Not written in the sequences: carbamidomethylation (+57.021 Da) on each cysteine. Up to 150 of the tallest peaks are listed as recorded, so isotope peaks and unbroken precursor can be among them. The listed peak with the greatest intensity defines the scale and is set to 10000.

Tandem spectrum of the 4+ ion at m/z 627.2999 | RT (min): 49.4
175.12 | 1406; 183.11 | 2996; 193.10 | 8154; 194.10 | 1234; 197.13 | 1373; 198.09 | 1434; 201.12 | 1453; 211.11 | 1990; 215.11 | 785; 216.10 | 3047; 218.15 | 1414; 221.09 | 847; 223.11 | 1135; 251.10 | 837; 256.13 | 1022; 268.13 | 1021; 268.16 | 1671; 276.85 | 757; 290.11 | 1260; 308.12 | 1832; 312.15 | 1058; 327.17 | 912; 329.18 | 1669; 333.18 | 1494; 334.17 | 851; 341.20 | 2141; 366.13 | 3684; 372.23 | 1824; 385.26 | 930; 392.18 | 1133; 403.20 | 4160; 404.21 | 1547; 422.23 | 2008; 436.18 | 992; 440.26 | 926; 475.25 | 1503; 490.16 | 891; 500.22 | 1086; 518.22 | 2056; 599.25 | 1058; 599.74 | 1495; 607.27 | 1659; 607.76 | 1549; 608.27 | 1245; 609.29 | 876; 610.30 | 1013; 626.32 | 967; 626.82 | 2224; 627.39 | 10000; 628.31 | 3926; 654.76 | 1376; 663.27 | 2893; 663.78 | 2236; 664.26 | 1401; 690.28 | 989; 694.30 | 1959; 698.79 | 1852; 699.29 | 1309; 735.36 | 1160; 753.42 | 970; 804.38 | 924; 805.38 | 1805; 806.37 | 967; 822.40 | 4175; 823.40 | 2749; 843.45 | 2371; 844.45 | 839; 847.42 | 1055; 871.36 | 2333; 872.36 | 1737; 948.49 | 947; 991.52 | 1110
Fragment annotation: y(2) +AK = 218.15 | y(3) +N[+0.9840] = 333.18 | y(5) +AA = 475.25 | y(9) = 843.45 | y(9)(2+) = 422.23 | b(7) = 871.36 | b(7)(2+) = 436.18 | b(10)(2+) +PDN = 599.25 | b(11)(2+) +Q = 663.27 | b(12)(2+) +A = 698.79 | y(2)-NH3 = 201.12 | b(11)-NH3(2+) = 654.76 | b(12)-NH3(2+) = 690.28 | internal APS = 256.13 | internal APV = 268.16 | internal APSA = 327.17 | b(11)(2+)+i = 663.78 | b(12)(2+)+i = 699.29 | y(9)+i = 844.45 | b(7)+i = 872.36
Peptide: M[+15.9949]SHSHFQPDNQAPVAPSAIAAN[+0.9840]AK
Estimated probability: 75%
Other possibilities: MSHSH[+15.9949]FQPDNQAPVAPSAIAAN[+0.9840]AK 5%; MSH[+15.9949]SHFQPDNQAPVAPSAIAAN[+0.9840]AK 5%
The fragments leave the site open.
Organism: Cupriavidus metallidurans

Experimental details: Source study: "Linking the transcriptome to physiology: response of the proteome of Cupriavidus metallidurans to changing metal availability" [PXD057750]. Sample organism: Cupriavidus metallidurans CH34. Sample conditions: medium: Tris-buffered mineral salt medium with sodium gluconate. Proteins were subjected to digestion with trypsin. Instrument: Orbitrap Exploris 480, HCD.